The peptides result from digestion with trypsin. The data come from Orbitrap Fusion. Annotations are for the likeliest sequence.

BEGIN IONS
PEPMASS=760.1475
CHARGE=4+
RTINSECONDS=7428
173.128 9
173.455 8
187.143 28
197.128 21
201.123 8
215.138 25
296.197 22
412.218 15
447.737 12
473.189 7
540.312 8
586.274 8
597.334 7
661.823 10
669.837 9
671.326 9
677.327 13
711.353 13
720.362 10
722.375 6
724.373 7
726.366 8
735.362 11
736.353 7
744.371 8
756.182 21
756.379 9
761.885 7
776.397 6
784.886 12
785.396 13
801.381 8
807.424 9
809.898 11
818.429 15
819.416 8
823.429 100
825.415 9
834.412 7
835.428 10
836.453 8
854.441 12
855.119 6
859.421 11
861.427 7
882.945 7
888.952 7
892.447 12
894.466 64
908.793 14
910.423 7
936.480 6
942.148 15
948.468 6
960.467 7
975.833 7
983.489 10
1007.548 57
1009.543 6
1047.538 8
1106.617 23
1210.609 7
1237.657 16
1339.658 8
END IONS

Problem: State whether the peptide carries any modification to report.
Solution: No, there is none to report.

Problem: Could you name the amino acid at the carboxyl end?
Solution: It is lysine (K).

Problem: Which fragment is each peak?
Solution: a2 = 187.14, b2-18 = 197.13, y2-17 = 201.12, b2 = 215.14, b3-18 = 296.20, y7^2+ = 412.22, y8^2+ = 447.74, y5 = 597.33, internal-PEHELA = 677.33, y15^2+ = 807.42, y7 = 823.43, y23^3+ = 854.44, y16^2+ = 888.95, b16-17^2+ = 892.45, y8 = 894.47, y24^3+ = 908.79, y17-18^2+ = 936.48, y9 = 1007.55, b9 = 1047.54, y10 = 1106.62, y11 = 1237.66

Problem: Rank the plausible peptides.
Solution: ITVYTTRPDTLYGATFMVLAPEHELAK - almost certain, 99%